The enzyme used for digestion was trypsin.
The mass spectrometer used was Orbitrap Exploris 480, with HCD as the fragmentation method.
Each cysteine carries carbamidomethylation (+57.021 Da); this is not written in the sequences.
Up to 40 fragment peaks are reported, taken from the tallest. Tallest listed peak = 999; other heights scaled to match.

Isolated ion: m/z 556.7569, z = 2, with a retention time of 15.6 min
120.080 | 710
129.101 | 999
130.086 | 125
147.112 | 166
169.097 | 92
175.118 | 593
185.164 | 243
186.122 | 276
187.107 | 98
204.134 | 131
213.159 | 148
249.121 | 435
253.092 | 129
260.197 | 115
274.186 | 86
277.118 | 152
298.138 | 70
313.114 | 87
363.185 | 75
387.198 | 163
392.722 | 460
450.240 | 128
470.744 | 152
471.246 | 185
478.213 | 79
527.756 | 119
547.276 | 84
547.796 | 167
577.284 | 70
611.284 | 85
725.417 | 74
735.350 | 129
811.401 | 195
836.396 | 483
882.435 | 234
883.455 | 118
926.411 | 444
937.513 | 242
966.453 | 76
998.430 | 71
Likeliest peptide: FETGTVDTDK [very strong]
Modifications: none; Chemical formula: C47H73N11O20; Calculated mass: 1111.5033 Da; Precursor error: -3.7 ppm; Share of listed intensity explained: 40%; Bond coverage: 6 of 9; Stretches of unproven order: F1-E2, G4-T5, T8-D9
Marked peaks:
120.080 | 710 <F immonium>
129.101 | 999 <y1-H2O>
130.086 | 125 <y1-NH3>
147.112 | 166 <y1>
169.097 | 92 <?>
175.118 | 593 <?>
185.164 | 243 <?>
186.122 | 276 <?>
187.107 | 98 <?>
204.134 | 131 <?>
213.159 | 148 <?>
249.121 | 435 <a2>
253.092 | 129 <?>
260.197 | 115 <?>
274.186 | 86 <?>
277.118 | 152 <b2>
298.138 | 70 <?>
313.114 | 87 <?>
363.185 | 75 <y3>
387.198 | 163 <?>
392.722 | 460 <?>
450.240 | 128 <?>
470.744 | 152 <?>
471.246 | 185 <?>
478.213 | 79 <y4>
527.756 | 119 <?>
547.276 | 84 <?>
547.796 | 167 <?>
577.284 | 70 <y5>
611.284 | 85 <?>
725.417 | 74 <?>
735.350 | 129 <y7>
811.401 | 195 <?>
836.396 | 483 <y8>
882.435 | 234 <?>
883.455 | 118 <?>
926.411 | 444 <?>
937.513 | 242 <?>
966.453 | 76 <?>
998.430 | 71 <?>